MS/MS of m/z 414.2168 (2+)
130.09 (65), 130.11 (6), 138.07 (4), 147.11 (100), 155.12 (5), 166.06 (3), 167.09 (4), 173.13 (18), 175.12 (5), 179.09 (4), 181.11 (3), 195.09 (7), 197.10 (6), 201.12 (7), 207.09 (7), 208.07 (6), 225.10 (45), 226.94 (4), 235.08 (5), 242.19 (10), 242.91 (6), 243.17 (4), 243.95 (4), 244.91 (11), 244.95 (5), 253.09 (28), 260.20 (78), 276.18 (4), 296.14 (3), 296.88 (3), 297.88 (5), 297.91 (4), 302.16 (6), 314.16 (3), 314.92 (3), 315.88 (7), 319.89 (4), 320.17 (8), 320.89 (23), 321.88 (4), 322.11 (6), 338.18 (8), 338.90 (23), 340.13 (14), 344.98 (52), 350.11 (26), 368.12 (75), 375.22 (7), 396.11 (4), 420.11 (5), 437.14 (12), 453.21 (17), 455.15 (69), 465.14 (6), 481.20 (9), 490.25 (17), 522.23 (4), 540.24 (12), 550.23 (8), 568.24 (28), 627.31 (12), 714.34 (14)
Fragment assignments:
130.09 y(1)-NH3
147.11 y(1)
173.13 a(2)
197.10 SH-CO internal
201.12 b(2)
207.09 SH-H2O internal
225.10 SH internal
242.19 y(2)-H2O
243.17 y(2)-NH3
253.09 HD internal
260.20 y(2)
314.16 y(5)^2
320.17 b(3)-H2O
322.11 SHD-H2O internal
338.18 b(3)
340.13 SHD internal
368.12 HDD internal
375.22 y(3)
453.21 b(4)
455.15 SHDD internal
481.20 HDDI internal
490.25 y(4)
540.24 a(5)
550.23 b(5)-H2O
568.24 b(5)
627.31 y(5)
714.34 y(6)
Best hit: LSHDDIK - confident, 99%
PTMs: none
Error: +0.7 ppm
Share of listed intensity explained: 71%
Bond coverage: 6 of 6
Precursor neutral mass: 826.419 Da

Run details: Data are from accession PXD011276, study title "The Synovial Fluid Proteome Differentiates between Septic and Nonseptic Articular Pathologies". The analysed material came from Equus caballus. The proteins underwent trypsin digestion. For these measurements the instrument was Q Exactive.